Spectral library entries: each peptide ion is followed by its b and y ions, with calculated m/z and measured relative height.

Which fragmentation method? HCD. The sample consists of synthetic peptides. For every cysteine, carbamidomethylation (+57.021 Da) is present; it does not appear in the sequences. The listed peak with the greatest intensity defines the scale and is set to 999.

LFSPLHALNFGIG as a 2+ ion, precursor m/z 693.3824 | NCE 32
189.123=370 (y2)
246.145=80 (y3)
261.160=430 (b2)
348.192=150 (b3)
393.213=60 (y4)
440.258=10 (b8++)
445.245=20 (b4)
497.279=40 (b9++)
558.329=30 (b5)
570.814=20 (b10++)
599.324=80 (b11++)
620.340=30 (y6)
695.388=110 (b6)
766.425=270 (b7)
828.436=60 (y8)
879.509=200 (b8)
941.520=10 (y9)
993.552=340 (b9)
1038.573=80 (y10)
1125.605=170 (y11)
1140.620=150 (b10)
1197.641=999 (b11)
1272.674=20 (y12)

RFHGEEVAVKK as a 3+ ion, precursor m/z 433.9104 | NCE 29
147.113=609 (y1)
221.121=400 (b3++)
249.632=250 (b4++)
272.694=50 (y5++)
275.208=290 (y2)
304.177=80 (b2)
314.154=609 (b5++)
337.216=30 (y6++)
374.276=150 (y3)
378.675=999 (b6++)
428.209=519 (b7++)
430.248=140 (y8++)
441.236=290 (b3)
445.313=480 (y4)
463.728=609 (b8++)
498.257=90 (b4)
498.777=70 (y9++)
513.262=70 (b9++)
544.382=270 (y5)
577.309=60 (b10++)
627.300=190 (b5)
673.424=270 (y6)
756.342=400 (b6)
802.467=80 (y7)
855.411=100 (b7)
859.488=190 (y8)
926.448=430 (b8)
1025.516=320 (b9)

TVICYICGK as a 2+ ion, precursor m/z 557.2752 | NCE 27
147.113=10 (y1)
201.123=549 (b2)
204.134=40 (y2)
314.207=60 (b3)
364.165=160 (y3)
400.675=60 (y6++)
457.217=370 (y7++)
477.249=100 (y4)
506.751=10 (y8++)
637.301=10 (b5)
640.312=340 (y5)
800.343=659 (y6)
913.427=999 (y7)
1012.495=20 (y8)